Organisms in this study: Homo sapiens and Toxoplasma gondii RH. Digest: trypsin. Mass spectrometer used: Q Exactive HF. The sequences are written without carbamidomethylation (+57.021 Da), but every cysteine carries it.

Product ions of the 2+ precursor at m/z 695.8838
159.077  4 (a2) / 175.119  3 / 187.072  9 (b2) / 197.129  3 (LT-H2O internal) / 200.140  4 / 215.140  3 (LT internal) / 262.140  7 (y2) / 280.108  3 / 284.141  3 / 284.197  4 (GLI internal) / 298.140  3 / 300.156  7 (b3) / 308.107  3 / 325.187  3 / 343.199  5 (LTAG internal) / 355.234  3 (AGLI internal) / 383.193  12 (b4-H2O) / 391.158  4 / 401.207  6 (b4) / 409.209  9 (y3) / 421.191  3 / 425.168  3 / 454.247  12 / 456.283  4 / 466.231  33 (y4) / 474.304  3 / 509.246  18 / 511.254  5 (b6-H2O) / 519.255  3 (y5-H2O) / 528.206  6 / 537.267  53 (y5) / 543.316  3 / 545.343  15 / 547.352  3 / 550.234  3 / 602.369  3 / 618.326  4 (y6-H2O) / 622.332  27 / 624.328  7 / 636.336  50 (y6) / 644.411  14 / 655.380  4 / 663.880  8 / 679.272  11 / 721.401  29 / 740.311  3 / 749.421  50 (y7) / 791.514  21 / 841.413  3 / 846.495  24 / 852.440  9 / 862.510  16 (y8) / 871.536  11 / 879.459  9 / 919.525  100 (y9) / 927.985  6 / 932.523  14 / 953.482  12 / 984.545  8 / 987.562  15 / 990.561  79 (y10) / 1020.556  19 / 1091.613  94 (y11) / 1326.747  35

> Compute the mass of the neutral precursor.
The neutral mass is 1389.753 Da, from (m/z − 1.00728) × 2.

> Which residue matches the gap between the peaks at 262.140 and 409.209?
The two peaks differ by 147.069; this matches phenylalanine (F), residue mass 147.068.

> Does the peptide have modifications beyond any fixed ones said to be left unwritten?
No, nothing to report.

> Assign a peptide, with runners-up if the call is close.
DALTAGLIVAGFDK
Estimated confidence: almost certain